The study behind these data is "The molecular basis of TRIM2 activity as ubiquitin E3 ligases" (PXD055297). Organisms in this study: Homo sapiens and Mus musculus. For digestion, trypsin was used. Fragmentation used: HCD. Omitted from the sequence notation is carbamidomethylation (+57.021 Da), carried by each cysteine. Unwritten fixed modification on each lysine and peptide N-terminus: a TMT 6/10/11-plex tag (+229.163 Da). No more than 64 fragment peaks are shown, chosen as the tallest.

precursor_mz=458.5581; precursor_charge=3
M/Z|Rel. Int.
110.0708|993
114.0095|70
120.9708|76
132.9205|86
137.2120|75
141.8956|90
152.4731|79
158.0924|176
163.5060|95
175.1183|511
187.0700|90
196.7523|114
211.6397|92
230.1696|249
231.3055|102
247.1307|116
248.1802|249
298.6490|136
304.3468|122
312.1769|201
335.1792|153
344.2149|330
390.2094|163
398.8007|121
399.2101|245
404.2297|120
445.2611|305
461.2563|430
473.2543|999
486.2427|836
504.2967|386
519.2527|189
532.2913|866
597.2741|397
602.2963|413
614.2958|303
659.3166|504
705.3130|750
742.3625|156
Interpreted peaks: {"y1": 175.1183, "y2": 312.1769, "y3": 399.2101, "y4": 486.2427, "y5": 614.2958, "b1": 344.2149, "b2": 473.2543, "b3": 602.2963, "b4": 659.3166, "y1-NH3": 158.0924, "y5-NH3": 597.2741, "y5-H2O²⁺": 298.6490, "b5-H2O": 742.3625, "a2": 445.2611, "internal EG": 187.0700, "immonium H": 110.0708, "intact tag": 230.1696}
Likeliest peptide: NEEGTQSSHR
How sure: almost certain
PTMs: only the fixed ones
Molecular formula: C51[13C]4H89N18[15N]O22
Calculated monoisotopic mass: 1372.6534 Da
Error: -0.7 ppm
Matched intensity: 60%
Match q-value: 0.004
Protein match: Endosomal/lysosomal proton channel TMEM175 (Tmem175, Q9CXY1)
Organism: Mus musculus
Order not shown by the fragments: none